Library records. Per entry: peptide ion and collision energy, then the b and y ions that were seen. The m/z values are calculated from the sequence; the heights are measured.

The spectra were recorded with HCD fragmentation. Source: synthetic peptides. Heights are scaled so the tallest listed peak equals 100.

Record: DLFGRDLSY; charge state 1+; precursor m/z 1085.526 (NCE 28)
970.499, 100 [y_8+]
704.336, 16 [b_6+]
589.309, 14 [b_5+]
904.452, 10 [b_8+]
817.420, 4 [b_7+]
857.415, 4 [y_7+]
229.118, 3 [b_2+]
376.187, 3 [b_3+]
653.325, 3 [y_5+]
710.347, 3 [y_6+]

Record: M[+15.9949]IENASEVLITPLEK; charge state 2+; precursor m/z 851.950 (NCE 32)
486.292, 100 [y_4+]
587.340, 54 [y_5+]
261.127, 36 [b_2+]
390.169, 28 [b_3+]
1128.651, 24 [y_10+]
813.508, 20 [y_7+]
575.249, 19 [b_5+]
700.424, 15 [y_6+]
1313.731, 14 [y_12+]
1442.774, 14 [y_13+]
276.155, 11 [y_2+]
912.576, 11 [y_8+]
1041.619, 10 [y_9+]
1199.688, 9 [y_11+]
147.113, 7 [y_1+]
389.239, 6 [y_3+]
504.212, 5 [b_4+]
791.324, 4 [b_7+]
890.392, 3 [b_8+]
1003.477, 3 [b_9+]

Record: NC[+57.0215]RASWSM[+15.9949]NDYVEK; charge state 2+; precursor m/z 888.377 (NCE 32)
276.155, 100 [y_2+]
1238.468, 83 [b_10+]
775.330, 81 [b_6+]
538.287, 80 [y_4+]
619.737, 78 [b_10++]
147.113, 64 [y_1+]
375.224, 54 [y_3+]
862.362, 41 [b_7+]
1401.531, 34 [b_11+]
431.182, 30 [b_3+]
589.251, 28 [b_5+]
1009.398, 25 [b_8+]
1500.599, 20 [b_12+]
502.219, 19 [b_4+]
701.269, 18 [b_11++]
653.314, 16 [y_5+]
1001.424, 15 [y_8+]
1123.441, 15 [b_9+]
767.357, 8 [y_6+]
275.081, 7 [b_2+]
505.203, 5 [b_8++]

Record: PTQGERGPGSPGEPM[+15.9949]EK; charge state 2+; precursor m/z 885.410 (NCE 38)
1250.576, 100 [b_13+]
520.244, 60 [y_4+]
967.459, 39 [b_10+]
276.155, 21 [y_2+]
669.331, 15 [b_6+]
1121.533, 15 [b_12+]
803.360, 12 [y_7+]
147.113, 10 [y_1+]
625.792, 10 [b_13++]
423.191, 9 [y_3+]
674.318, 9 [b_14++]
726.353, 9 [b_7+]
880.427, 9 [b_9+]
199.108, 6 [b_2+]
513.230, 4 [b_5+]
561.270, 3 [b_12++]
327.166, 2 [b_3+]
484.233, 2 [b_10++]
1064.512, 2 [b_11+]
384.188, 1 [b_4+]
747.836, 1 [b_15++]
786.360, 1 [y_15++]
836.883, 1 [y_16++]

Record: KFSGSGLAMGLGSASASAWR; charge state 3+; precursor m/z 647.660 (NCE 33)
677.337, 100 [y_6+]
892.427, 95 [y_9+]
748.399, 72 [b_8+]
936.461, 63 [b_10+]
519.267, 41 [y_4+]
590.305, 36 [y_5+]
835.406, 34 [y_8+]
175.119, 18 [y_1+]
1062.533, 14 [y_11+]
879.439, 13 [b_9+]
432.235, 10 [y_3+]
361.198, 8 [y_2+]
468.734, 8 [b_10++]
1049.545, 8 [b_11+]
564.278, 7 [b_6+]
1005.511, 6 [y_10+]
374.703, 5 [b_8++]
1106.566, 4 [b_12+]
1193.598, 4 [b_13+]
276.171, 2 [b_2+]
339.184, 2 [b_7++]
420.224, 2 [b_4+]
525.276, 2 [b_11++]
597.303, 2 [b_13++]

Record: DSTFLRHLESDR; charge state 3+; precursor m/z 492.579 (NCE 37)
586.812, 100 [y_9++]
175.119, 84 [y_1+]
637.336, 70 [y_10++]
513.278, 66 [y_8++]
506.221, 43 [y_4+]
377.178, 39 [y_3+]
619.305, 31 [y_5+]
756.363, 31 [y_6+]
456.736, 21 [y_7++]
203.066, 16 [b_2+]
378.685, 14 [y_6++]
680.852, 12 [y_11++]
720.367, 10 [b_6+]
1099.553, 7 [b_9+]
857.426, 6 [b_7+]
290.146, 3 [y_2+]
429.217, 2 [b_7++]
304.114, 1 [b_3+]

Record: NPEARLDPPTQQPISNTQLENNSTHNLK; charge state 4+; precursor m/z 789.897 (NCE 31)
796.395, 100 [b_7+]
905.458, 49 [y_16++]
1056.507, 21 [y_9+]
800.390, 19 [y_14++]
927.464, 18 [y_8+]
893.448, 14 [b_8+]
1169.591, 12 [y_10+]
674.336, 11 [b_12++]
374.240, 10 [y_3+]
585.299, 10 [y_10++]
699.378, 10 [y_6+]
1091.548, 10 [b_10+]
511.299, 9 [y_4+]
212.103, 8 [b_2+]
813.421, 8 [y_7+]
928.450, 8 [b_25+++]
447.227, 7 [b_8++]
495.754, 7 [b_9++]
568.284, 7 [b_5+]
1219.607, 7 [b_11+]
147.113, 6 [y_1+]
398.701, 6 [b_7++]
610.307, 6 [b_11++]
699.852, 6 [y_12++]
1297.650, 6 [y_11+]
612.346, 5 [y_5+]
649.328, 5 [y_11++]
681.368, 5 [b_6+]
1347.665, 5 [b_12+]
1599.772, 5 [y_14+]
260.197, 4 [y_2+]
546.278, 4 [b_10++]
603.974, 4 [y_16+++]
787.731, 4 [y_21+++]
856.932, 4 [y_15++]
1181.093, 4 [y_21++]
341.146, 3 [b_3+]
756.874, 3 [y_13++]
1398.697, 3 [y_12+]
528.757, 2 [y_9++]
1172.580, 2 [b_21++]

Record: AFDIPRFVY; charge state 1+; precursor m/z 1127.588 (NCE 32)
794.456, 100 [y_6+]
681.372, 24 [y_5+]
334.140, 16 [b_3+]
700.378, 10 [b_6+]
946.515, 7 [b_8+]
909.483, 5 [y_7+]
447.224, 3 [b_4+]
847.446, 3 [b_7+]
584.319, 2 [y_4+]
219.113, 1 [b_2+]

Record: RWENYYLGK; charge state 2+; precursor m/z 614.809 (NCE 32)
204.134, 100 [y_2+]
749.337, 80 [b_5+]
912.400, 78 [b_6+]
1025.484, 45 [b_7+]
317.218, 35 [y_3+]
586.273, 32 [b_4+]
147.113, 30 [y_1+]
1082.505, 27 [b_8+]
480.282, 9 [y_4+]
472.230, 8 [b_3+]
375.172, 3 [b_5++]
1072.510, 3 [y_8+]
343.188, 2 [b_2+]
456.704, 2 [b_6++]
643.345, 2 [y_5+]
757.388, 2 [y_6+]
293.640, 1 [b_4++]

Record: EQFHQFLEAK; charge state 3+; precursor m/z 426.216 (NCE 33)
218.150, 100 [y_2+]
147.113, 58 [y_1+]
436.735, 42 [y_7++]
460.277, 30 [y_4+]
347.193, 29 [y_3+]
735.404, 20 [y_6+]
607.345, 17 [y_5+]
510.269, 13 [y_8++]
872.462, 3 [y_7+]
230.642, 2 [y_4++]
258.108, 2 [b_2+]
670.294, 2 [b_5+]
817.363, 1 [b_6+]

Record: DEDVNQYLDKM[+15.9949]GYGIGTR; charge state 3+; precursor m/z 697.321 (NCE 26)
816.396, 100 [y_14++]
923.444, 100 [y_16++]
360.104, 65 [b_3+]
245.077, 47 [b_2+]
695.345, 38 [y_12++]
865.930, 36 [y_15++]
503.294, 32 [y_5+]
723.378, 22 [y_7+]
557.271, 20 [y_10++]
759.375, 19 [y_13++]
613.814, 18 [y_11++]
459.172, 14 [b_4+]
333.188, 12 [y_3+]
499.758, 10 [y_9++]
666.357, 8 [y_6+]
701.274, 7 [b_6+]
870.414, 7 [y_8+]
446.272, 5 [y_4+]
573.215, 5 [b_5+]
864.337, 4 [b_7+]
794.335, 3 [b_13++]
998.509, 3 [y_9+]
1113.536, 3 [y_10+]
175.119, 2 [y_1+]
712.804, 2 [b_12++]
977.421, 2 [b_8+]
1092.448, 2 [b_9+]
1226.620, 2 [y_11+]
1220.543, 1 [b_10+]

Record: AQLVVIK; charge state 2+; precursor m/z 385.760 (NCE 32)
260.197, 100 [y_2+]
200.103, 85 [b_2+]
147.113, 67 [y_1+]
359.265, 56 [y_3+]
571.418, 45 [y_5+]
458.334, 30 [y_4+]
313.187, 14 [b_3+]
412.255, 5 [b_4+]
699.476, 3 [y_6+]
229.670, 2 [y_4++]